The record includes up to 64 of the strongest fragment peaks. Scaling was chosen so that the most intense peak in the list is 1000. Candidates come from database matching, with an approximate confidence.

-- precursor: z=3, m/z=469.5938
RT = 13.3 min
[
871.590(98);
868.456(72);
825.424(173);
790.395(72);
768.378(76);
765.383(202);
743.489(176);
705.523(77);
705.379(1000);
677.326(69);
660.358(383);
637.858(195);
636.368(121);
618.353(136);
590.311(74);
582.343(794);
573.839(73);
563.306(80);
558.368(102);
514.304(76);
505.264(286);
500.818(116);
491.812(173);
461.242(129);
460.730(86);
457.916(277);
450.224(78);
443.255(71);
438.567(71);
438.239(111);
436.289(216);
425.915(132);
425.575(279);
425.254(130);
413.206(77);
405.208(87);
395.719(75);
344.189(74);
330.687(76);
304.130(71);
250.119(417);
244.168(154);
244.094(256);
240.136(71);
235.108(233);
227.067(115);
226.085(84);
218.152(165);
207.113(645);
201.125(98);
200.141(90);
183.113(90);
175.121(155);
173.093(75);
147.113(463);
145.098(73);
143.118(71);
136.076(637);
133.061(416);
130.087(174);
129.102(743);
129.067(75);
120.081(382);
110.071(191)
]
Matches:
  DQYEKGKNLLAK (0.99)
PTMs: none
Formula: C62H103N17O20
Intensity explained: 38%
Backbone bonds with an ion: 7 of 11
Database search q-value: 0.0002
Observed mass: 1405.760 Da
Fragment annotation: y1-H2O at 129.102 | y1-NH3 at 130.087 | imm(Y) at 136.076 | y1 at 147.113 | y2-H2O at 200.141 | y2-NH3 at 201.125 | y2 at 218.152 | b2-H2O at 226.085 | b2-NH3 at 227.067 | b2 at 244.094 | y8++ at 436.289 | y9-H2O++ at 491.812 | y9++ at 500.818 | y5 at 558.368 | y10-NH3++ at 573.839 | y10++ at 582.343 | y11-NH3++ at 637.858 | y7 at 743.489 | y8 at 871.590

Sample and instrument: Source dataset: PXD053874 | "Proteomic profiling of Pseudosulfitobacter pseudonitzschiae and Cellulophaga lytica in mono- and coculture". Species listed for the study: Cellulophaga lytica and Pseudosulfitobacter pseudonitzschiae. Conditions of this sample: material: cells from agar colonies; medium: RMAR agar (1.2% agar). Digestion of the proteins employed trypsin. The fragmentation method was HCD, and the measurements were made on Orbitrap Exploris 480.